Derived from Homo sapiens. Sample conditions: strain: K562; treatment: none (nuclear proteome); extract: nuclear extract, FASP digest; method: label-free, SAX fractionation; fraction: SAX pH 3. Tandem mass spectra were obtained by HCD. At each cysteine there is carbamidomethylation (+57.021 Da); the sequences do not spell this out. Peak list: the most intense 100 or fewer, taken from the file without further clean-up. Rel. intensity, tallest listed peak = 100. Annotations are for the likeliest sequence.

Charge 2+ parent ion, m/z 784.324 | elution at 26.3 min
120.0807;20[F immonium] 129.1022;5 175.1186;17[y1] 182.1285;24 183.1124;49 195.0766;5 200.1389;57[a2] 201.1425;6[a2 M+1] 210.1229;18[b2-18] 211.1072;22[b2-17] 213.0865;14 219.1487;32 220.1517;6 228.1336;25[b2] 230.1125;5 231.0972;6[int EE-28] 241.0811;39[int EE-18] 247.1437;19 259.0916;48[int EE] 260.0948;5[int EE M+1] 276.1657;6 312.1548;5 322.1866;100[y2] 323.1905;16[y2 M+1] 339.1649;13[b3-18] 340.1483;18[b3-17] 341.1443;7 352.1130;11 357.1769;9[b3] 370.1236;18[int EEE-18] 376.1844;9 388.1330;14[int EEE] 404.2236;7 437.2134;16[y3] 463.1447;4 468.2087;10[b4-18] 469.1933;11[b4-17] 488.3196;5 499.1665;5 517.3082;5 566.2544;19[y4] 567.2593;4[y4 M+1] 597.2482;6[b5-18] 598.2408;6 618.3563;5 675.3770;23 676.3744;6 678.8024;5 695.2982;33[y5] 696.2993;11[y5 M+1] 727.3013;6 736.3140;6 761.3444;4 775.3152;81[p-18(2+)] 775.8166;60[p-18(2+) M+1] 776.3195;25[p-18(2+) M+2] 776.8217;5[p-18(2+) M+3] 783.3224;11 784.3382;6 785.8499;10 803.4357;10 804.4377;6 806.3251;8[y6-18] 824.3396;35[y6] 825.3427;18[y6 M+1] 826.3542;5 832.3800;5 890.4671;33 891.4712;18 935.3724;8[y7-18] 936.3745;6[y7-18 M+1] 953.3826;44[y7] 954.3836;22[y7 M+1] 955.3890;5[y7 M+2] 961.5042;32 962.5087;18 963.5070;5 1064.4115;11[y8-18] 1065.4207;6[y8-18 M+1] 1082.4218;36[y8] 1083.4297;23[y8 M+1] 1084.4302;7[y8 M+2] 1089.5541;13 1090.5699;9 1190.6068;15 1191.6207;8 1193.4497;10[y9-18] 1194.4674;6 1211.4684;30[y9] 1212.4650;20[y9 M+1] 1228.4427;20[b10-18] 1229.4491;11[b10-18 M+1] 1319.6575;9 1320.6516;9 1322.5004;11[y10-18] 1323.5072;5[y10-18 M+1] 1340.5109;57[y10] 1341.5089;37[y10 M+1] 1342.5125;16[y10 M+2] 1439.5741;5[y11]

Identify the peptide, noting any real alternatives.
1) QVEEEEEEEDFR, 0.99